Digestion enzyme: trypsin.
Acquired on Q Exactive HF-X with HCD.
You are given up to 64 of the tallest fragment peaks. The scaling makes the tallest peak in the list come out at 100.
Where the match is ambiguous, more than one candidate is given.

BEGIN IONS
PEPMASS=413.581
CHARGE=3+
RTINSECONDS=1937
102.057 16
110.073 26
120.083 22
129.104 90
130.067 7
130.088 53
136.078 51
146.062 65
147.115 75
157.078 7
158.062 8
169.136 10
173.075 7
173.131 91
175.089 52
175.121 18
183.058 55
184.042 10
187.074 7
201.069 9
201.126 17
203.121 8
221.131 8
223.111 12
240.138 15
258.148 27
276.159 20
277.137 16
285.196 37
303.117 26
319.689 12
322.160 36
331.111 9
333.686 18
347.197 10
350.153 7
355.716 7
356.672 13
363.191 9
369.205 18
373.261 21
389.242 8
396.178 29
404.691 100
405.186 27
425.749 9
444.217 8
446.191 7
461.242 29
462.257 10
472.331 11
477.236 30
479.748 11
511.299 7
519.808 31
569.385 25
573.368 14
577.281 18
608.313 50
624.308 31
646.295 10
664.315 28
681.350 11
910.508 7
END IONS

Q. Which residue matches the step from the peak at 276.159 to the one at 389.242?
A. The gap equals 113.083 and corresponds to leucine or isoleucine (L/I), which has a residue mass of 113.084.

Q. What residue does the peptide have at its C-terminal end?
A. Lysine (K)

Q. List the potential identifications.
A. SLKEAHALLEK, 0.99

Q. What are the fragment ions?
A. immonium E (102.057) | immonium H (110.073) | y1-H2O (129.104) | y2-NH3++ (130.067) | y1-NH3 (130.088) | y1 (147.115) | a2 (173.131) | b2 (201.126) | y2-H2O (258.148) | y2 (276.159) | b6++ (333.686) | y6++ (355.716) | b7++ (369.205) | y3 (389.242) | b8++ (425.749) | b5-H2O (511.299) | y9++ (519.808) | y5 (573.368) | y8 (910.508)

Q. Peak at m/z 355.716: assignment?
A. That's y6++ at m/z 355.716, in other words the last 6 residues (HALLEK), charge 2+.

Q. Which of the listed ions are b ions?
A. b2, b6, b7 and b8.

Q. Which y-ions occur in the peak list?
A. y1, y2, y3, y5, y6, y8 and y9.